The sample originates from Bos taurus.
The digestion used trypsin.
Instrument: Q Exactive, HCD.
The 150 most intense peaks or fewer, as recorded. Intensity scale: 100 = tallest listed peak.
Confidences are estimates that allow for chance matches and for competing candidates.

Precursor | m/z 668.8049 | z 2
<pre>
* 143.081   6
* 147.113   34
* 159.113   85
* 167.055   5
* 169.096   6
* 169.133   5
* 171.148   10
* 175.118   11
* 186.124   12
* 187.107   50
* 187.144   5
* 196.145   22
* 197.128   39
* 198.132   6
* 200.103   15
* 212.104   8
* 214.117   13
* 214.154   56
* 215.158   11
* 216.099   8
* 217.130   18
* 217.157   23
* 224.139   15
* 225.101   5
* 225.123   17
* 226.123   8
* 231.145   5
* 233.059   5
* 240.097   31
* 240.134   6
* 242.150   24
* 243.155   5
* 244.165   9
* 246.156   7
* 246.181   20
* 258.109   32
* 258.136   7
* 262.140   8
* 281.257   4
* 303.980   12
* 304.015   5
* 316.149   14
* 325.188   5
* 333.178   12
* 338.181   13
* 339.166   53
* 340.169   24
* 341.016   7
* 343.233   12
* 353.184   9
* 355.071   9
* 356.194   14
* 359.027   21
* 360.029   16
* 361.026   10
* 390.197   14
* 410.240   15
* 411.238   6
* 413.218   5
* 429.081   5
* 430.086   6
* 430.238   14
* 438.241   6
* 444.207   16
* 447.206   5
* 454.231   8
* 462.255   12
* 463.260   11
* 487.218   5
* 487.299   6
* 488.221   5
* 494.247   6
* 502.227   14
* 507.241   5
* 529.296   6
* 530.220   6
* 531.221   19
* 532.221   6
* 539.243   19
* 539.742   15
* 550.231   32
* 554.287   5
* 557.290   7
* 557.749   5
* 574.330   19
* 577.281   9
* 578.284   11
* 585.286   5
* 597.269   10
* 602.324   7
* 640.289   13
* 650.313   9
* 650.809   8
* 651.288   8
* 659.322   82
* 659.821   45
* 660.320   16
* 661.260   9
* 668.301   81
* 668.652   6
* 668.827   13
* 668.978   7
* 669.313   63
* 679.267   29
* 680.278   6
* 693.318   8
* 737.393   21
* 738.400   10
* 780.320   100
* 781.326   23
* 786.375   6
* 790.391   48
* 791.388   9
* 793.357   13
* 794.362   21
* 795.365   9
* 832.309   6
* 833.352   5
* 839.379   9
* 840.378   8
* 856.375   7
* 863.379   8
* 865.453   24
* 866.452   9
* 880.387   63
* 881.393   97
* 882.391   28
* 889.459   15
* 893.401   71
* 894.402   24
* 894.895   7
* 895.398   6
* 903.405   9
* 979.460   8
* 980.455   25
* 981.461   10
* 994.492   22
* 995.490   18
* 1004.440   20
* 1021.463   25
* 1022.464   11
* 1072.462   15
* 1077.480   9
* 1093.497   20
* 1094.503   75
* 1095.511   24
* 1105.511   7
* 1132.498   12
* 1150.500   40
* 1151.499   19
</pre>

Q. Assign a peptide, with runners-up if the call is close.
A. SVEQLTEC(cam)GADK [confident]

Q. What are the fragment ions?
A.
147.113 → y1
262.140 → y2
333.178 → y3
390.197 → y4
550.231 → y5
679.267 → y6
780.320 → y7
893.401 → y8
447.206 → y8^2+
1021.463 → y9
1150.500 → y10
187.107 → b2
316.149 → b3
444.207 → b4
557.290 → b5
1004.440 → b9
661.260 → y6-18
502.227 → y9-18^2+
1132.498 → y10-18
169.096 → b2-18
159.113 → a2
529.296 → a5
781.326 → y7 M+1
894.402 → y8 M+1
895.398 → y8 M+2
1022.464 → y9 M+1
1151.499 → y10 M+1
Probable second peptide in the scan: QINVSTDDSEVK (2+, m/z 667.82): b2 242.150, y2 246.181, b3 356.194, y4 462.255, y5 577.281, y7 793.357, y8 880.387, y9 979.460, y10 1093.497